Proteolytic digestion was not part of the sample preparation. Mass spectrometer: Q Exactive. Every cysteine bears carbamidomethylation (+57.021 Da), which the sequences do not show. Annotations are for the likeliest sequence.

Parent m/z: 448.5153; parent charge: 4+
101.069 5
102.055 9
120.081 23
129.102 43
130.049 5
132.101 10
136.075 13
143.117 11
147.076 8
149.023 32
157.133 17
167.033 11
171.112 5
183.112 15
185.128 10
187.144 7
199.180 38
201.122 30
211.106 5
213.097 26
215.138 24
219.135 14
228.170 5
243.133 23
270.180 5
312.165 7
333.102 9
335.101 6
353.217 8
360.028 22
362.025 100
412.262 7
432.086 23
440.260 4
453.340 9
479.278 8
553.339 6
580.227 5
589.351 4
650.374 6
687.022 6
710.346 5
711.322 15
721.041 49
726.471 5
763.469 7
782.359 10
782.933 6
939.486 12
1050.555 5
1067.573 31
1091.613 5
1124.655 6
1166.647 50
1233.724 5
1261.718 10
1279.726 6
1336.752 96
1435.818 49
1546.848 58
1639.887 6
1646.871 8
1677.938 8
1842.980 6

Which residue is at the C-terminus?
Glycine (G).

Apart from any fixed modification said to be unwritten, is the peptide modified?
No.

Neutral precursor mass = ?
It comes to 1790.032 Da, via (m/z − 1.00728) × 4.

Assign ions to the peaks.
213.10 (y2 +HG) | 312.17 (y3 +V) | 440.26 (y4 +K) | 553.34 (y5 +L) | 939.49 (y8 +EEQ) | 1067.57 (y9 +K) | 1166.65 (y10 +V) | 1279.73 (y11 +I) | 1336.75 (y12 +G) | 1435.82 (y13 +V) | 479.28 (y13^3) | 782.93 (y14^2 +E) | 1677.94 (y15 +L) | 1050.56 (y9-NH3) | 1261.72 (y11-H2O) | 1546.85 (y14-H2O) | 199.18 (a2) | 270.18 (internal VGI) | 101.07 (Q immonium) | 102.06 (E immonium)

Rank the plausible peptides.
LLEVGIVKEEQLKVHG (prob. 0.99)